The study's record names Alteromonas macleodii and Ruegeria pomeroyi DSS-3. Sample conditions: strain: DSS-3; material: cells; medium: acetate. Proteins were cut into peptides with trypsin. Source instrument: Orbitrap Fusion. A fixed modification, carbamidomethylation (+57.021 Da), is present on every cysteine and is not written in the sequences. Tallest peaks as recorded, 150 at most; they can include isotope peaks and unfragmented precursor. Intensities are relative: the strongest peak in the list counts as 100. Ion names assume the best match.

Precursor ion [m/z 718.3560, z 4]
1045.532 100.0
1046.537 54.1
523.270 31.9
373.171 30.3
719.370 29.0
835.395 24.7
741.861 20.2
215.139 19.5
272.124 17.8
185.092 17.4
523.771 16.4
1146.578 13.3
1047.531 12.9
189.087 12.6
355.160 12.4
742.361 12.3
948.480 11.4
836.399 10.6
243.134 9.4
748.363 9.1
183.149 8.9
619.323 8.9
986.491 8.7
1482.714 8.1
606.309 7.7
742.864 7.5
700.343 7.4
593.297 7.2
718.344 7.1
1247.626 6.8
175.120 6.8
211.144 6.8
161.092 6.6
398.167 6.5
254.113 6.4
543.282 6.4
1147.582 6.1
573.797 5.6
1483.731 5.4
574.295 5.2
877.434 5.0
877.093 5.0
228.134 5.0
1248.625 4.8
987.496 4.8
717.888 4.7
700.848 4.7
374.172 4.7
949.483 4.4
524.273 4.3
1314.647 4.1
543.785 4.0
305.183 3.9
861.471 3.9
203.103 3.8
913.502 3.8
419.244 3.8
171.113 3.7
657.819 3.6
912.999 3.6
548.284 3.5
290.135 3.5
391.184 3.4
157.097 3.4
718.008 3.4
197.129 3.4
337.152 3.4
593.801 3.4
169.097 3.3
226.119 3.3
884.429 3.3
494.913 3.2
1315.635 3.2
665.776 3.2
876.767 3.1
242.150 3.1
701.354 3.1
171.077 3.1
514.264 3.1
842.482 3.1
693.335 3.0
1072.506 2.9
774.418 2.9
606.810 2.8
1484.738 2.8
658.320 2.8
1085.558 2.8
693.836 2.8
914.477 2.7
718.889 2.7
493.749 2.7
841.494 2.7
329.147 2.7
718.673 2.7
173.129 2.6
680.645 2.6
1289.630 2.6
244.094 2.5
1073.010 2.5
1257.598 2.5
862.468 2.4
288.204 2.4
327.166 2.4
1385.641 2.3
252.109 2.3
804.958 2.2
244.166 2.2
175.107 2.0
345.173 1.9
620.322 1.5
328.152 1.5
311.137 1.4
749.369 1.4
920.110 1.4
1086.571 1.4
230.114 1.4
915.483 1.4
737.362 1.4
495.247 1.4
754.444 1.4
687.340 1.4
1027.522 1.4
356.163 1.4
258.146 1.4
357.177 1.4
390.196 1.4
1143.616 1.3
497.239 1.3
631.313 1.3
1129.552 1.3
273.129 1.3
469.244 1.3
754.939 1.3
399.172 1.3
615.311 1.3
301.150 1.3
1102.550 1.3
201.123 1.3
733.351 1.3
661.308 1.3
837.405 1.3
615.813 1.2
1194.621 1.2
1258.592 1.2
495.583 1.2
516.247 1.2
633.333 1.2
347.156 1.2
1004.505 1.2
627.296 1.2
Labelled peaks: 390.196 = y3 +NEK | 774.418 = y6 +REV | 986.491 = y8 +PD | 493.749 = y8^2+ | 1085.558 = y9 +V | 543.282 = y9^2+ | 1257.598 = y11 +GD | 1314.647 = y12 +G | 657.819 = y12^2+ | 693.335 = y13^2+ +A | 1482.714 = y14 +P | 741.861 = y14^2+ | 494.913 = y14^3+ | 631.313 = y17^3+ +FYV | 1072.506 = y19^2+ +HN[+0.9840] | 876.767 = y24^3+ | 243.134 = b2 +LE | 357.177 = b3 +N | 1289.630 = b11 | 258.146 = y2-H2O | 373.171 = y3-NH3 | 301.150 = y5-NH3^2+ | 733.351 = y14-NH3^2+ | 884.429 = b17-H2O^2+ | 215.139 = a2 | 226.119 = PAG internal | 272.124 = GDV internal | 329.147 = GGDV internal | 398.167 = PAGGD internal | 497.239 = PAGGDV internal | 273.129 = GDV internal isotope | 374.172 = y3-NH3 isotope | 399.172 = PAGGD internal isotope | 495.247 = y14^3+ isotope | 495.583 = y14^3+ 2nd isotope | 543.785 = y9^2+ isotope | 658.320 = y12^2+ isotope | 693.836 = y13^2+ isotope | 742.361 = y14^2+ isotope | 742.864 = y14^2+ 2nd isotope | 987.496 = y8 isotope | 1073.010 = y19^2+ isotope | 1258.592 = y11 isotope
Rank 1: LENGVTIHN[+0.9840]FYVPAGGDVPDREVNEK [fair, 80%] / LENGVTIHNFYVPAGGDVPDREVNEK as its M+1 isotope [speculative, 10%] / LEN[+0.9840]GVTIHNFYVPAGGDVPDREVNEK [speculative, 5%]
Protein match: Exodeoxyribonuclease III, putative (SPO3425, Q5LMY7); Position in protein: 97-122; Taxon: Ruegeria pomeroyi; Precursor neutral mass: 2869.395 Da